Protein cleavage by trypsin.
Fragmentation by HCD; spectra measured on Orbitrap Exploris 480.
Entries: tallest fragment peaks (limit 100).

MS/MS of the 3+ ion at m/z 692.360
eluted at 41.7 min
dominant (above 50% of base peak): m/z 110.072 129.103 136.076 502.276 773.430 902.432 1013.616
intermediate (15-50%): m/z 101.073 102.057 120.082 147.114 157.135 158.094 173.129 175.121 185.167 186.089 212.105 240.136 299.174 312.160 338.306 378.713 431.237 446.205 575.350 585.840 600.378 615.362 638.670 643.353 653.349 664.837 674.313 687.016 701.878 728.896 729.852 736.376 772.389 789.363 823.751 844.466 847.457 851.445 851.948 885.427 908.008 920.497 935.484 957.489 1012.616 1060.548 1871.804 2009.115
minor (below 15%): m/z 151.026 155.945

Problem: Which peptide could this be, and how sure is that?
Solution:
  NAIM[Oxidation]IDDIIDTAGTIAQGAR [very strong, 99%]

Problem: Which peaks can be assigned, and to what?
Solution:
mz,ion
101.07,imm(Q)
158.09,a2
175.12,y1
186.09,b2
299.17,b3
378.71,y8-NH3^2
431.24,y4
446.21,b4
502.28,y5
615.36,y6
674.31,b6
773.43,y8
789.36,b7
844.47,y9
902.43,b8
1060.55,y11